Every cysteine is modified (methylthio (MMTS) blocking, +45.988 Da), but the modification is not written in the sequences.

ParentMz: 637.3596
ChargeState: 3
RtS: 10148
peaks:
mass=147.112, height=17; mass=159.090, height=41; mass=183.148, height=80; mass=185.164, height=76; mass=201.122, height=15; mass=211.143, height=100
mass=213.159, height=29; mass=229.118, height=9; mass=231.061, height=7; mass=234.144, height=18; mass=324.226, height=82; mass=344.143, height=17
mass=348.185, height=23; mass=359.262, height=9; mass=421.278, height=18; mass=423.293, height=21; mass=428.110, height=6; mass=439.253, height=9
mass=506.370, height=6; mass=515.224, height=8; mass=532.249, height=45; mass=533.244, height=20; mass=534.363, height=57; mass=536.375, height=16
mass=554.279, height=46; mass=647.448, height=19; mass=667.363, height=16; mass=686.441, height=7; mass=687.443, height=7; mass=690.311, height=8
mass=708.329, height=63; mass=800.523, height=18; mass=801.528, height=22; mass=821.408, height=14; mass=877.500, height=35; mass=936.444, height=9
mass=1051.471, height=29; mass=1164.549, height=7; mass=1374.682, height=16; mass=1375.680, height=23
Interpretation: VLPILPLIDDLASW(ox)NSK - fair, 70%; else another sequence or form - speculative, 30%
Observed mass: 1909.057 Da
Explained peaks: [(211.143, "int(LP)"), (324.226, "int(LPI)"), (183.148, "int(LP-CO)"), (185.164, "a2+"), (708.329, "y6+"), (534.363, "int(PILPL)"), (554.279, "int(PLIDD)"), (532.249, "y4-H2O+"), (159.090, "W immonium"), (1051.471, "y9+"), (213.159, "b2+"), (1375.680, "y12+ iso1"), (348.185, "y3+"), (423.293, "b4+"), (647.448, "int(PILPLI)"), (234.144, "y2+"), (421.278, "int(PILP)"), (344.143, "int(IDD)"), (147.112, "y1+"), (667.363, "int(PLIDDL)"), (1374.682, "y12+"), (536.375, "b5+"), (201.122, "int(ID-CO)"), (821.408, "y7+"), (936.444, "y8+"), (229.118, "int(ID)"), (439.253, "int(PLID)"), (690.311, "y6-H2O+"), (231.061, "int(DD)"), (1164.549, "y10+")]

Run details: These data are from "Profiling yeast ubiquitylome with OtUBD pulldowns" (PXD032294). This one is from Saccharomyces cerevisiae. The study tests an affinity resin built from a high-affinity ubiquitin-binding domain (OtUBD) for enriching ubiquitylated proteins from budding yeast lysates. One experiment compares OtUBD resin with a control resin under native and denaturing lysis. A second compares OtUBD-enriched ubiquitylomes of wild-type yeast with E3 ligase deletion strains (bre1Δ, pib1Δ) by label-free quantitation. Proteins were digested with trypsin. Acquisition instrument: Q Exactive.